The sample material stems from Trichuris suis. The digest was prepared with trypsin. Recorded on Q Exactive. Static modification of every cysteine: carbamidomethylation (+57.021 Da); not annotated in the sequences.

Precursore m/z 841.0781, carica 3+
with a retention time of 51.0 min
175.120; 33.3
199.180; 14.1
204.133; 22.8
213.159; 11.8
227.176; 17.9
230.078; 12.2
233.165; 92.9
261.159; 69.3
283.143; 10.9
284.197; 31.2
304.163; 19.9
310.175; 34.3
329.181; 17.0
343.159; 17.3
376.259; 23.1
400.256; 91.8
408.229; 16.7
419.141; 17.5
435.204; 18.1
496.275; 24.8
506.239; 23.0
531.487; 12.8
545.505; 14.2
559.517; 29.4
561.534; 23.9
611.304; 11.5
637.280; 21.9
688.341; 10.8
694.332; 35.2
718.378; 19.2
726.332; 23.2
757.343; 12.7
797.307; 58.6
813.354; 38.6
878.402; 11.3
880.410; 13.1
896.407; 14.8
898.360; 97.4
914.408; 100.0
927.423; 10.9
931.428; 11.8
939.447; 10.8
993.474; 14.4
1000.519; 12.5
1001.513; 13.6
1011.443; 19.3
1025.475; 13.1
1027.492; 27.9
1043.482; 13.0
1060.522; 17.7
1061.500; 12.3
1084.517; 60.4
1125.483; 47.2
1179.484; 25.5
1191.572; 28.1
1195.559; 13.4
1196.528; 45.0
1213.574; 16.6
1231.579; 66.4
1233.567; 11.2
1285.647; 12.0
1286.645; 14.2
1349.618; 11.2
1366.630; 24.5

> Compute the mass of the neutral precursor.
Result 2520.212 Da; calc: (m/z − 1.00728) × 3.

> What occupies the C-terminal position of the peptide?
K, that is, lysine.

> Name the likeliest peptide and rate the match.
FLESAGLIDNMVFGITSDDSVYK
P(correct): 99%

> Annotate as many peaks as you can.
914.41  y8
233.17  a2
261.16  b2
1231.58  y11
1084.52  y10
813.35  y7
310.18  y2
284.20  GLI internal
1191.57  b11
1027.49  y9
496.28  y4
726.33  y6
718.38  b7
1060.52  b10
419.14  TSDD internal
343.16  IDN internal
329.18  SAGL internal
1213.57  y11-H2O
896.41  y8-H2O
611.30  y5
Probably mixed in: FLFYGAGEASIGIANLTCMAMER (3+, m/z 841.41): y1 175.12, y2 304.16, b3 408.23, y3 435.20, y4 506.24, y5 637.28, y6 797.31, y7 898.36, y8 1011.44, b10 1043.48, y9 1125.48, y12 1366.63